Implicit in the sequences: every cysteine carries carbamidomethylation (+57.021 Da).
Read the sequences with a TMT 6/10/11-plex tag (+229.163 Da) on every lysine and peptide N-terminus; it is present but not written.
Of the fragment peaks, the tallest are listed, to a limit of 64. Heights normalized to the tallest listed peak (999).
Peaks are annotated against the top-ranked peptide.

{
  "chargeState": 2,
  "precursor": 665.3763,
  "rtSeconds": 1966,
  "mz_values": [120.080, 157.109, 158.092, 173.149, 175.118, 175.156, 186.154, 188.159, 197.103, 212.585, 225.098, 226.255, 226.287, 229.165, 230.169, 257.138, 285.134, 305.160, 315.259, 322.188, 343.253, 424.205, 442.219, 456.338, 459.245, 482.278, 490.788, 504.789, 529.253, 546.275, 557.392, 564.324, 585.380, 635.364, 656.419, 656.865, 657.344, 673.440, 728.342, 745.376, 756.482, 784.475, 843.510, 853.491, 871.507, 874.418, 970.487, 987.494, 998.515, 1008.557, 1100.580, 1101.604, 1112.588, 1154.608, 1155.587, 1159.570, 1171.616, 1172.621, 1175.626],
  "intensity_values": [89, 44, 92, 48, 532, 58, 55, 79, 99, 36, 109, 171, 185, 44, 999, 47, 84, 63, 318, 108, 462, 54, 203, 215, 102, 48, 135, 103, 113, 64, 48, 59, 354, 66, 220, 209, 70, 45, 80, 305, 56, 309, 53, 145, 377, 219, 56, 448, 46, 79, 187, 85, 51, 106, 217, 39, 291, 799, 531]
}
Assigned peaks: {"120.080": "immonium F", "157.109": "y(1)-H2O", "158.092": "y(1)-NH3", "175.118": "y(1)", "197.103": "internal-SH-CO", "225.098": "internal-SH", "230.169": "whole tag", "257.138": "internal-HF-CO", "285.134": "internal-HF", "305.160": "y(2)-NH3", "315.259": "a(1)", "322.188": "y(2)", "343.253": "b(1)", "442.219": "y(3)-NH3", "456.338": "b(2)", "459.245": "y(3)", "504.789": "b(7)²⁺", "529.253": "y(4)-NH3", "546.275": "y(4)", "557.392": "a(3)", "585.380": "b(3)", "656.419": "b(4)", "656.865": "precursor-NH3²⁺", "728.342": "y(6)-NH3", "745.376": "y(6)", "756.482": "a(5)", "784.475": "b(5)", "843.510": "a(6)", "853.491": "b(6)-H2O", "871.507": "b(6)", "874.418": "y(7)", "970.487": "y(8)-NH3", "987.494": "y(8)", "1008.557": "b(7)"}
Top candidate: LLEAQSHFR
Confidence: confident, 99%
Competing matches: nothing close
PTMs: only the fixed ones
Elemental formula: C57[13C]4H97N16[15N]O16
Monoisotopic mass: 1328.7404 Da
Intensity explained: 66%
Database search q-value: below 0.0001
Source protein: Spectrin alpha chain, non-erythrocytic 1 (SPTAN1, Q13813)
Position in protein: 2079-2087
Organism: Homo sapiens
Observed mass: 1328.738 Da

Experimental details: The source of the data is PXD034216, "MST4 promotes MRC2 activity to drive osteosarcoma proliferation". Origin (species): Homo sapiens. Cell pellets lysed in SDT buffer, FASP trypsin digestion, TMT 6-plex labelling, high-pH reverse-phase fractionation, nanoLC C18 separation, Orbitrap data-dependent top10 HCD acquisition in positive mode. Experimental condition: strain: SaOS-2; material: osteosarcoma cells; tmt mix: MST4 overexpression and empty vector control, three replicates each. The digestion used trypsin. Acquisition details: instrument Orbitrap Fusion, fragmentation HCD.